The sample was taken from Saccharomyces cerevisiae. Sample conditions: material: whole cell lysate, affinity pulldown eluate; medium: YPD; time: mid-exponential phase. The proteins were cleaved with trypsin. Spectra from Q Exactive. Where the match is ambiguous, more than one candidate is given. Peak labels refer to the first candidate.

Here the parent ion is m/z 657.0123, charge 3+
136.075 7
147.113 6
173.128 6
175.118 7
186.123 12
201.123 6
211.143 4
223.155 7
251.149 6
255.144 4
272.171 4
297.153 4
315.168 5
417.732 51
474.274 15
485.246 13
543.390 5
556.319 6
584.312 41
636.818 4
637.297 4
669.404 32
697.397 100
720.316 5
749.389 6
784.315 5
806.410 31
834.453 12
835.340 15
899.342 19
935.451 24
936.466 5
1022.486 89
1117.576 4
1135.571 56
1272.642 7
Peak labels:
mz,ion
175.118,y1
272.171,y2
749.389,y6
806.410,y7
935.451,y8
1022.486,y9
1135.571,y10
1272.642,y11
636.818,y11++
485.246,b5
584.312,b6
697.397,b7
834.453,b8
417.732,b8++
474.274,b9++
255.144,y2-NH3
556.319,a6
669.404,a7
173.128,int LS-CO
201.123,int LS
223.155,int IH-CO
251.149,int IH
136.075,imm Y
Candidate sequences: {"RAGEAVIHLSEGSNLYPR": "99%"}
Modifications: none; Molecular formula: C85H137N27O27; Intensity explained: 85%; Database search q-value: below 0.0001; From protein: Chitin synthase 2 (CHS2, P14180); Taxon: Saccharomyces cerevisiae; Precursor neutral mass: 1968.015 Da; Order not shown by the fragments: R1-A5, S13-Y16